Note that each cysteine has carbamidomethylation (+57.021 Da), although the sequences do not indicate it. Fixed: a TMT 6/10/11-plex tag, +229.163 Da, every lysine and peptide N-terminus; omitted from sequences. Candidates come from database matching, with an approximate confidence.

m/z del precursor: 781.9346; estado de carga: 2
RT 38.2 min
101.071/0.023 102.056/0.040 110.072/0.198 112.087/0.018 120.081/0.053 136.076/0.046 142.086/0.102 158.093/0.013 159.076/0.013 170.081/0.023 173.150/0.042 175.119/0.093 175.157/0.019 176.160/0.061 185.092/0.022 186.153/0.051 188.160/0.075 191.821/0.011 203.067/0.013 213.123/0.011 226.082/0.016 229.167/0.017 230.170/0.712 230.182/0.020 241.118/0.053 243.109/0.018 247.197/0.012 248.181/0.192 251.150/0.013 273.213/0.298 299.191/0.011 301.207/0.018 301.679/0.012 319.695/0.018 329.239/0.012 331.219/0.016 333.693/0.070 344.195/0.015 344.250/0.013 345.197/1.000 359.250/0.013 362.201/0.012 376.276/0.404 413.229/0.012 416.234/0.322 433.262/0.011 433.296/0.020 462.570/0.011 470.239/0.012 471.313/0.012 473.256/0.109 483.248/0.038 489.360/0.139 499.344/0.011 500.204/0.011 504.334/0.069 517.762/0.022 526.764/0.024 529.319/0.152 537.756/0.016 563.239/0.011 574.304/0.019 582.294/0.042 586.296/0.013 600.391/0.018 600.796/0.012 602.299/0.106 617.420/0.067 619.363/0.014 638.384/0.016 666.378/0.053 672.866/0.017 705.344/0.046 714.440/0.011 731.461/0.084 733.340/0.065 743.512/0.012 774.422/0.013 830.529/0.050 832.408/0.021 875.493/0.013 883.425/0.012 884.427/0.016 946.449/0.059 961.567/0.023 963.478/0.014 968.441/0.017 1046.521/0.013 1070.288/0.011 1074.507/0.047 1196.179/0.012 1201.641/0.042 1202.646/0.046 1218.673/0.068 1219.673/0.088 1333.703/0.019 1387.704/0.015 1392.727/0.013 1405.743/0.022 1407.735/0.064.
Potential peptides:
1) N[Deamidated]QEMVNQIK [very high, 99%]
Mods: deamidation on N1 | Molecular formula: C61[13C]8H117N15[15N]2O21S | Theoretical neutral mass: 1561.8540 Da | Mass error: +0.4 ppm | From protein: Nebulin (Neb, A0A571BF58)
Labelled peaks: 345.197 b1; 230.170 intact tag; 376.276 y1; 489.360 y2; 473.256 b2; 602.299 b3; 1219.673 y8 isotope; 731.461 y4; 1218.673 y8; 617.420 y3; 733.340 b4; 946.449 b6; 830.529 y5; 1074.507 b7; 1202.646 y8-NH3 isotope; 705.344 a4; 1201.641 y8-NH3; 102.056 immonium E; 961.567 y6; 101.071 immonium Q; 832.408 b5; 574.304 a3; 600.391 y3-NH3; 359.250 y1-NH3; 1046.521 a7; 714.440 y4-NH3

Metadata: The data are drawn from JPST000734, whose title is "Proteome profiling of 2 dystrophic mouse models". Derived from Mus musculus. Conditions of this sample: strain: C57BL/6 background; material: tibialis anterior muscle; health: mixed: healthy and Duchenne muscular dystrophy models; time: 80 weeks of age; multiplexed genotypes: wild type, mdx, mdx52 (3 mice each); fraction: IEF fraction 25. Digestion enzyme: trypsin. Run on Q Exactive, fragmented with HCD.